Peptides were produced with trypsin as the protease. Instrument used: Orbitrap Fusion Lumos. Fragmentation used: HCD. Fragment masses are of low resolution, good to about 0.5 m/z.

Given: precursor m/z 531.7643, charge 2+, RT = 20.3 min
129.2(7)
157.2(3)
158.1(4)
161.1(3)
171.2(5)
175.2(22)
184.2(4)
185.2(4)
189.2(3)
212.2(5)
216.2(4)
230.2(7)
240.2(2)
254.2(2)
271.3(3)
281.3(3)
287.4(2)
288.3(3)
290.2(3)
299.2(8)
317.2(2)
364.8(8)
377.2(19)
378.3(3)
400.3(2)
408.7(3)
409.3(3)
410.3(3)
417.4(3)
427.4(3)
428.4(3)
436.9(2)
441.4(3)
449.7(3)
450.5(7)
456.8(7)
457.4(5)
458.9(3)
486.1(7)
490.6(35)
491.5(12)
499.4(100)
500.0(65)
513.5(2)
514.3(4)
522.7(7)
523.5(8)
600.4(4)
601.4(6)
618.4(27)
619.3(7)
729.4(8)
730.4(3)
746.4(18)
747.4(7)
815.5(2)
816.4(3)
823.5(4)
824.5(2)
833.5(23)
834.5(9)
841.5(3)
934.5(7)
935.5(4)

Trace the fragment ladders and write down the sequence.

From precursor m/z 531.7643 and charge 2+, the neutral mass comes to 1061.514 Da.

Beginning at water plus a proton (19.018), read the y ions from the C-terminus:
y1 175.2: +156.2 = R
y2 290.2: +115.0 = D
y3 377.2: +87.0 = S
y4 490.6: +113.4 = L/I
y5 618.4: +127.8 = K/Q
y6 746.4: +128.0 = K/Q
y7 833.5: +87.1 = S
y8 934.5: +101.0 = T
Step from the final y ion to the whole peptide (MH+): 128.0 = possibly K/Q, or A + G (order not shown)

b ladder as read from the N-terminus, with a proton (1.007) as the base:
b? 129.2: +128.2 = possibly K/Q, or A + G (order not shown)
b? 230.2: +101.0 = T
b? 317.2: +87.0 = S

Together the steps give [128.2 Da]TS(K/Q)(K/Q)LSDR, with each open stretch written as its mass. L is written for L/I.

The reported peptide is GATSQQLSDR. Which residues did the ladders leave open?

The gap of 128.2 is GA, calculated 128.059.
Calculated mass 1061.510 Da; observed 1061.514 Da.

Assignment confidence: near certain
Assignments: b2 129.2 | y1-H2O 157.2 | y1-NH3 158.1 | y1 175.2 | b3-H2O 212.2 | b3 230.2 | y2 290.2 | b4-H2O 299.2 | b4 317.2 | y3 377.2 | y3 M+1 378.3 | b5-H2O 427.4 | y4 490.6 | y4 M+1 491.5 | y5-H2O 600.4 | y5-NH3 601.4 | y5 618.4 | y5 M+1 619.3 | y6-NH3 729.4 | y6-NH3 M+1 730.4 | y6 746.4 | y6 M+1 747.4 | y7-H2O 815.5 | y7-NH3 816.4 | y7 833.5 | y7 M+1 834.5 | y8 934.5 | y8 M+1 935.5